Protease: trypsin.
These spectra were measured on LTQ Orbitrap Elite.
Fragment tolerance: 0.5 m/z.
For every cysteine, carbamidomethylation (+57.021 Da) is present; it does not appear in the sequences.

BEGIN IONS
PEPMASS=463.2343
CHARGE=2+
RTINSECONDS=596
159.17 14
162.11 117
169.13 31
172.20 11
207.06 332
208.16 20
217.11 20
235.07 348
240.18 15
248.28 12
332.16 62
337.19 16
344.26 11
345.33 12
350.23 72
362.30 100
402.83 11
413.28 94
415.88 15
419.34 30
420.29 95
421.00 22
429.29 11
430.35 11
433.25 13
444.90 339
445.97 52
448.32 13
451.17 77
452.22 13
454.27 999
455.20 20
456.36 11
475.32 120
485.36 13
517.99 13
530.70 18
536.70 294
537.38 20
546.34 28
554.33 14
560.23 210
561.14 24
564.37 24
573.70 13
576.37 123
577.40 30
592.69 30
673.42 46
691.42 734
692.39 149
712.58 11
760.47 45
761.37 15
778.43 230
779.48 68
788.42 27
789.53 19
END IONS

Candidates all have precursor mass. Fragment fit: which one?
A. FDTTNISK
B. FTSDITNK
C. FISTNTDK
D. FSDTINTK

Answer D: FSDTINTK. Matched b and y ions per candidate: 4 for A, 6 for B, 2 for C and 10 for D.

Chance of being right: 99%
Fragment annotation: a2 (207.06) | b2-H2O (217.11) | b2 (235.07) | b3-H2O (332.16) | b3 (350.23) | y3 (362.30) | b4 (451.17) | b4 13C (452.22) | p-H2O++ (454.27) | y4 (475.32) | b5-H2O (546.34) | b5 (564.37) | y5 (576.37) | y5 13C (577.40) | y6-H2O (673.42) | y6 (691.42) | y6 13C (692.39) | y7-H2O (760.47) | y7 (778.43)